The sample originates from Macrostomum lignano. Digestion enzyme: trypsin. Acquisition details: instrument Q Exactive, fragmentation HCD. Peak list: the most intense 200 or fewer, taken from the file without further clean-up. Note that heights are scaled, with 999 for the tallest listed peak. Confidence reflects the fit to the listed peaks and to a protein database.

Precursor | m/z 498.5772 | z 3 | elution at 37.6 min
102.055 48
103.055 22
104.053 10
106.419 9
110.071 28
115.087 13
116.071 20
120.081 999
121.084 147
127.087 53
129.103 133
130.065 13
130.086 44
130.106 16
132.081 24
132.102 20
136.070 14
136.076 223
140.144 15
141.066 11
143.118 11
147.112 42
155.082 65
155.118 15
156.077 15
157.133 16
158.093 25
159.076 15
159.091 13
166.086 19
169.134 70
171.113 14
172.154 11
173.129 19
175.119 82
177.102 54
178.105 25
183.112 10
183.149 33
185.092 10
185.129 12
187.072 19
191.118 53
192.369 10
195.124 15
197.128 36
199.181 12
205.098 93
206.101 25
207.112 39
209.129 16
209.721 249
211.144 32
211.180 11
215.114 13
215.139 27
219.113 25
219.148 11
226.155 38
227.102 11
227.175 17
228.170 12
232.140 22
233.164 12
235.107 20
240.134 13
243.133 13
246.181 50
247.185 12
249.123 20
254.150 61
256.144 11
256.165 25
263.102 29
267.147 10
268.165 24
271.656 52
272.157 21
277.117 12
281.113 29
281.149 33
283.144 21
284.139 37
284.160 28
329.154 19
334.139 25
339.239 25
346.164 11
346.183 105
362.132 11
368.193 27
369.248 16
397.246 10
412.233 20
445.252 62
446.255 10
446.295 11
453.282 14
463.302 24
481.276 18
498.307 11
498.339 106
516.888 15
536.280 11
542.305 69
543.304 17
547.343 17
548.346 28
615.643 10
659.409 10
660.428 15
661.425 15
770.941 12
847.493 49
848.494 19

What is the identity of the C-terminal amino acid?
Arginine, R.

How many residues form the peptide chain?
The peptide is 12 residues long.

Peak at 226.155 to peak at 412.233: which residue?
gap=186.078; residue=tryptophan (W); residue mass=186.079

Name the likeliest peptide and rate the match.
KPWYFDDPVNGR, 99%

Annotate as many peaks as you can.
175.119 = y1, 232.140 = y2, 346.183 = y3, 445.252 = y4, 542.305 = y5, 271.656 = y5^2+, 226.155 = b2, 412.233 = b3, 158.093 = y1-17, 215.114 = y2-17, 329.154 = y3-17, 209.129 = b2-17, 169.134 = internal PV-28, 197.128 = internal PV, 235.107 = internal FD-28, 256.144 = internal PW-28, 263.102 = internal FD, 284.139 = internal PW, 368.193 = internal PVNG, 120.081 = immonium F, 136.076 = immonium Y, 159.091 = immonium W, 121.084 = immonium F iso1, 272.157 = y5^2+ iso1, 446.255 = y4 iso1, 543.304 = y5 iso1
Looks chimeric with: FGELTSIVK (2+, m/z 497.28): 147.112 = y1, 205.098 = b2, 246.181 = y2, 334.139 = b3, 446.295 = y4, 547.343 = y5, 660.428 = y6